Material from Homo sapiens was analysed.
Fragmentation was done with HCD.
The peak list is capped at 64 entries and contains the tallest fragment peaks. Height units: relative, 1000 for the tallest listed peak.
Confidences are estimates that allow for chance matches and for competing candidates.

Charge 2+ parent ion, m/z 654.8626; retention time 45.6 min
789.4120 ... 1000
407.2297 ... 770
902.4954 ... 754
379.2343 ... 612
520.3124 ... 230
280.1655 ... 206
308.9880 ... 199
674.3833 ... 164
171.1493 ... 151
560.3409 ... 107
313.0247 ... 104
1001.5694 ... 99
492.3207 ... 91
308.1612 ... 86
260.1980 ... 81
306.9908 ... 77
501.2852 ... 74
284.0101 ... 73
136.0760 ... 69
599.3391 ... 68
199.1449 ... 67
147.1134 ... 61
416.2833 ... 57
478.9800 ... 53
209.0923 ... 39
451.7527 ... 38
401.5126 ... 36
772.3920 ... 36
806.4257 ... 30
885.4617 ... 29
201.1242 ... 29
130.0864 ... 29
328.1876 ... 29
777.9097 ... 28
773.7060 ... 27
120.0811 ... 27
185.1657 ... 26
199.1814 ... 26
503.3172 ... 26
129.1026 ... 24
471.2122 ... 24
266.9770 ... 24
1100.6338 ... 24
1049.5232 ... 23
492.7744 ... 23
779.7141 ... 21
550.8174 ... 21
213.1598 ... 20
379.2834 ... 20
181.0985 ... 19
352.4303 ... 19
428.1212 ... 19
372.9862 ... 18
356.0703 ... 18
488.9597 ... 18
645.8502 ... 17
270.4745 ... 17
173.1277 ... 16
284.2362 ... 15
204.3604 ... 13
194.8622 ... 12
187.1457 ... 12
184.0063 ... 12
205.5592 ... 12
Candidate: [-17.0265]-QPVVIDNGSGVIK - 99%
PTMs: cyclisation to pyroglutamate on the N-terminus | Calculated mass: 1307.7085 Da | Intensity explained: 83% | Stretches of unproven order: G10-V11
Assignments:
129.1026: y1-H2O
130.0864: y1-NH3
147.1134: y1
171.1493: internal VV-CO
181.0985: a2
185.1657: internal VI-CO
199.1449: internal VV
209.0923: b2
213.1598: internal VI
260.1980: y2
280.1655: a3
308.1612: b3
328.1876: internal VID
379.2343: a4
407.2297: b4
416.2833: y4
451.7527: y9(2+)
492.3207: a5
492.7744: y10-NH3(2+)
501.2852: y10(2+)
503.3172: y5
520.3124: b5
550.8174: y11(2+)
560.3409: y6
599.3391: y12(2+)
645.8502: prec-H2O(2+)
674.3833: y7
772.3920: y8-NH3
789.4120: y8
885.4617: y9-NH3
902.4954: y9
1001.5694: y10
1049.5232: b11
1100.6338: y11